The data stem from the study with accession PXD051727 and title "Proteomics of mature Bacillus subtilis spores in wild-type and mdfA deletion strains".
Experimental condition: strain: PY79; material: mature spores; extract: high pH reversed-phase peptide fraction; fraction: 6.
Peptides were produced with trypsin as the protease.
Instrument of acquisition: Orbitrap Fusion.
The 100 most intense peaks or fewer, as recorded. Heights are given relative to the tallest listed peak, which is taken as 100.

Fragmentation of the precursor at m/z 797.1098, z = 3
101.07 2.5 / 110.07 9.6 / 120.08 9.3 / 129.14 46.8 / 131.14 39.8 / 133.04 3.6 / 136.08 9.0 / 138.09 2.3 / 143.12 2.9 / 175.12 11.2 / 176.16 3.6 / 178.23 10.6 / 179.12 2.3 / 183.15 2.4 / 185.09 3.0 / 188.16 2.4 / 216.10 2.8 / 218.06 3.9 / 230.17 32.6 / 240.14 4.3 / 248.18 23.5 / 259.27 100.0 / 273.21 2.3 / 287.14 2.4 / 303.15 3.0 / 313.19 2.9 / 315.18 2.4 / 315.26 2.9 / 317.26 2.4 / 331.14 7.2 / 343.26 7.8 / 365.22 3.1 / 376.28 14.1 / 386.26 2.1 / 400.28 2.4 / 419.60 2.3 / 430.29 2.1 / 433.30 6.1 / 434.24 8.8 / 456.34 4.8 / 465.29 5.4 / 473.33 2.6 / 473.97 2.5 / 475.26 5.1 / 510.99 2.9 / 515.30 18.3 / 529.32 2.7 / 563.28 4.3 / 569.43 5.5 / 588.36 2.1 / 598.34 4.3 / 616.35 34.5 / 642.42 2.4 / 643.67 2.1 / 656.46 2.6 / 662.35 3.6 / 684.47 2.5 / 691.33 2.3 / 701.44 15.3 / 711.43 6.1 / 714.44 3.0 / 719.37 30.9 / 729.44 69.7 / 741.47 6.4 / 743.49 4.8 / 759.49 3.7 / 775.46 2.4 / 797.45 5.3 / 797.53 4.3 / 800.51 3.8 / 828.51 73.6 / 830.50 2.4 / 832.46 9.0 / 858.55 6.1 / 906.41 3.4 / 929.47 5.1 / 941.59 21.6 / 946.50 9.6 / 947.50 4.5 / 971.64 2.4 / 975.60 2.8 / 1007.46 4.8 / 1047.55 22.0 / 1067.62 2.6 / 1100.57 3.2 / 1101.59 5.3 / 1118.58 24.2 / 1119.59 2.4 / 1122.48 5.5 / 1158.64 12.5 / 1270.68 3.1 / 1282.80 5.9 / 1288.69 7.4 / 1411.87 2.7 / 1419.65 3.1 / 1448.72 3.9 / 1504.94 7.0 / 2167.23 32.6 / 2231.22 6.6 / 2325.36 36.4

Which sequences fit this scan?
(tmt)-GIDTIVLC(cam)GIATNIGVESTAR (high)

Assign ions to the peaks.
129.14: reporter, 131.14: reporter, 133.04: immonium C(cam), 175.12: y(1), 216.10: internal-TN, 218.06: internal-C(cam)G, 230.17: tag ion, 287.14: internal-ATN, 331.14: internal-LC(cam)G, 400.28: b(2), 434.24: y(4), 515.30: b(3), 563.28: y(5), 588.36: a(4), 598.34: b(4)-H2O, 616.35: b(4), 662.35: y(6), 701.44: a(5), 711.43: b(5)-H2O, 719.37: y(7), 729.44: b(5), 800.51: a(6), 828.51: b(6), 832.46: y(8), 929.47: y(9)-NH3, 941.59: b(7), 946.50: y(9), 947.50: y(9) 13C, 1047.55: y(10), 1100.57: y(11)-H2O, 1118.58: y(11), 1119.59: y(11) 13C, 1158.64: b(9), 1270.68: y(13)-H2O, 1288.69: y(13), 1448.72: y(14)

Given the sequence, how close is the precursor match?
Since the calculated m/z is 797.1035, the error works out to +8.0 ppm.

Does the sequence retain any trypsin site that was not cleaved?
No missed cleavages.